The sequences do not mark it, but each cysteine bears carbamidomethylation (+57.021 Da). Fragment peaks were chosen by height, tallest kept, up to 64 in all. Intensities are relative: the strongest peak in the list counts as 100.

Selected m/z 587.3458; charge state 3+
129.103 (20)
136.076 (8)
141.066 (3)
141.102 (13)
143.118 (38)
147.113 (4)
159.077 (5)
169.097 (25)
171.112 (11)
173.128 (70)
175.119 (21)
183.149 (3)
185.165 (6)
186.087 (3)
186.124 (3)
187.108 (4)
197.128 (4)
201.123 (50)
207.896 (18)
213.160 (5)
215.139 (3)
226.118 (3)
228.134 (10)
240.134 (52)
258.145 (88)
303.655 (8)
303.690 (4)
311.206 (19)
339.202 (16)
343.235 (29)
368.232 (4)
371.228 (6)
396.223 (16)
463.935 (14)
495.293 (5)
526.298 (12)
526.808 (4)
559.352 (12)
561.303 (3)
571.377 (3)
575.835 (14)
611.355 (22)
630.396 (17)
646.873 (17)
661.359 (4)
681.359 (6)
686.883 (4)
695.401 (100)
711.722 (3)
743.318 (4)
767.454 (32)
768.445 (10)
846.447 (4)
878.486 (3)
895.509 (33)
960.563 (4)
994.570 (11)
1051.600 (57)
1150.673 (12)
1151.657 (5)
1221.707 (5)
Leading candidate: SLGIPAAVGVQHASALIR, very high
Modifications: none
Chemical formula: C78H134N24O22
Matched intensity: 81%
Backbone bonds with an ion: 13 of 17
Neutral mass: 1759.016 Da
Residues the ladder does not order: S1-L2, S14-I17
Fragment annotation: y1 (175.119), y5 (559.352), y6 (630.396), y7 (767.454), y8 (895.509), y9 (994.570), y10 (1051.600), y10²⁺ (526.298), y11 (1150.673), y11²⁺ (575.835), y12 (1221.707), y12²⁺ (611.355), y13²⁺ (646.873), y14²⁺ (695.401), b2 (201.123), b3 (258.145), b4 (371.228), y8-NH3 (878.486), y14-NH3²⁺ (686.883), b3-H2O (240.134), a2 (173.128), a4 (343.235), int(AS-H2O) (141.066), int(PA-CO) (141.102), int(LG-CO) (143.118), int(AS) (159.077), int(PA) (169.097), int(LG) (171.112), int(VQ) (228.134), int(GIPA) (339.202), int(PAAVG) (396.223), int(PAAVGV) (495.293)

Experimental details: The material is from Burkholderia sp. H5.7(2011). Conditions of this sample: strain: SRS-46; genome: SAMN08567954; material: cells; treatment: uranyl nitrate; dose: 1000 µM uranium; time: 1 day; medium: 4 M medium with 0.04% yeast extract. Protein cleavage by trypsin. Source instrument: Q Exactive.